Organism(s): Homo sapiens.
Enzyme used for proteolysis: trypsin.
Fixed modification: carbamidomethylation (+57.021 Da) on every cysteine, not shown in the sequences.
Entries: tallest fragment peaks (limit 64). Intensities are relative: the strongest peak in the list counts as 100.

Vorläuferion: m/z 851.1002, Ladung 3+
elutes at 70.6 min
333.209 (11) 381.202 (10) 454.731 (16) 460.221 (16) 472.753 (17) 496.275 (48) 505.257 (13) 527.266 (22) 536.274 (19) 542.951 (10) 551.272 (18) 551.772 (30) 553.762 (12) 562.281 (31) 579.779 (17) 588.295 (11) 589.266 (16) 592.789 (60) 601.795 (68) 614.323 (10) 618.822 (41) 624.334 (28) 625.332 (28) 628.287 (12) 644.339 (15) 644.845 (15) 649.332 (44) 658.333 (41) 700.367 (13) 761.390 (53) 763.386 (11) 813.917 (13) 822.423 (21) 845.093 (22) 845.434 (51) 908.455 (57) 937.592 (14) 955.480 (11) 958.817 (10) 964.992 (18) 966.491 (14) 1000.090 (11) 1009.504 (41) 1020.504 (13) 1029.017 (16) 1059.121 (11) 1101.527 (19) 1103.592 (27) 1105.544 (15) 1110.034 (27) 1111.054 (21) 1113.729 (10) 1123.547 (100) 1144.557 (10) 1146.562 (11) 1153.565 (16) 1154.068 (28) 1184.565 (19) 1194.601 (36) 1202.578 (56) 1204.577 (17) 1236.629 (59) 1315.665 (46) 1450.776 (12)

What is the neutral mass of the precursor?
2550.279 Da [(m/z − 1.00728) × 3].

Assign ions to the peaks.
{"y3": 333.209, "y6++": 381.202, "y7++": 454.731, "b4": 460.221, "y4": 496.275, "y8++": 505.257, "b9++": 551.272, "y9-NH3++": 553.762, "y9++": 562.281, "b5": 589.266, "b10-H2O++": 592.789, "b10++": 601.795, "y10++": 618.822, "y5": 624.334, "b11-H2O++": 649.332, "b11++": 658.333, "y6": 761.390, "b13-NH3++": 763.386, "b14-NH3++": 813.917, "b14++": 822.423, "p-H2O+++": 845.093, "p-NH3+++": 845.434, "y7": 908.455, "b8-NH3": 955.480, "y8": 1009.504, "b9": 1101.527, "y9-H2O": 1105.544, "b18++": 1110.034, "y9": 1123.547, "b19-H2O++": 1144.557, "b19++": 1153.565, "b19++ M+1": 1154.068, "b10-H2O": 1184.565, "b20-NH3++": 1194.601, "b10": 1202.578, "y10": 1236.629, "b11": 1315.665, "y12": 1450.776}

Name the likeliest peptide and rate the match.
{"MSQLERNIETIINTFHQYSVK": "confident"}

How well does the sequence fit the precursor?
Theoretical m/z = 851.1040, thus error = -4.4 ppm.

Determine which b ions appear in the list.
b4, b5, b9, b10, b11, b14, b18 and b19.

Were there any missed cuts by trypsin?
Yes, 1: after R6.